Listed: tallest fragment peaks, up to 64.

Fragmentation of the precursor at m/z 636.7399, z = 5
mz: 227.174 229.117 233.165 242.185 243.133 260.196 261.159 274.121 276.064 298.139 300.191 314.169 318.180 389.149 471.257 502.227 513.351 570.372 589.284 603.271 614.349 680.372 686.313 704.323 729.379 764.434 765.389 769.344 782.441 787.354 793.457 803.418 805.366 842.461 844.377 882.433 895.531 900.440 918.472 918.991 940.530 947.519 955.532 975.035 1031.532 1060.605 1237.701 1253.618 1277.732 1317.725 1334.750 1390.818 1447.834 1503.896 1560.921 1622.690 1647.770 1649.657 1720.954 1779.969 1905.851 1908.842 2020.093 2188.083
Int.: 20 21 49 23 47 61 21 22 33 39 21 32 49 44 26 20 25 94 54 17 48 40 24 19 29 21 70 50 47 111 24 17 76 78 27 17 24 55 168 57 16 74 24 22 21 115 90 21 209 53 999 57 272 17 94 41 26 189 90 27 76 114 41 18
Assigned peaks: y4 (570.372) | y10 (1237.701) | y11 +P (1334.750) | y12 +L (1447.834) | y13 +I (1560.921) | y14 +C[+57.0215] (1720.954) | y16 2+ +LD (975.035) | y17 +A (2020.093) | y23 2+ (1317.725) | b7 (603.271) | b8 +T (704.323) | b9 +T (805.366) | b11 +LL (1031.532) | b8-H2O (686.313) | b9-H2O (787.354) | b10-H2O (900.440) | int. LL (227.174) | int. LD (229.117) | int. LE (243.133) | int. C[+57.0215]I (274.121) | int. DC[+57.0215] (276.064) | int. LEA (314.169) | int. LDC[+57.0215] (389.149)
ID: KDGSASGTTLLEALDC[+57.0215]ILPPTRPTDK[+57.0215]PLR
Confidence: very low, 25%
Other possibilities: KDGSASGTTLLEALDC[+57.0215]ILPPTRPTD[+57.0215]KPLR, very low, 10%
The site of the modification is ambiguous.

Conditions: This one is from Mus musculus. The sample: strain: NOD; material: pancreatic islets. Proteins were proteolysed with trypsin. Data acquired on timsTOF. These are deconvoluted peaks, so an ion of higher charge, the precursor included, can appear at its 1+ m/z.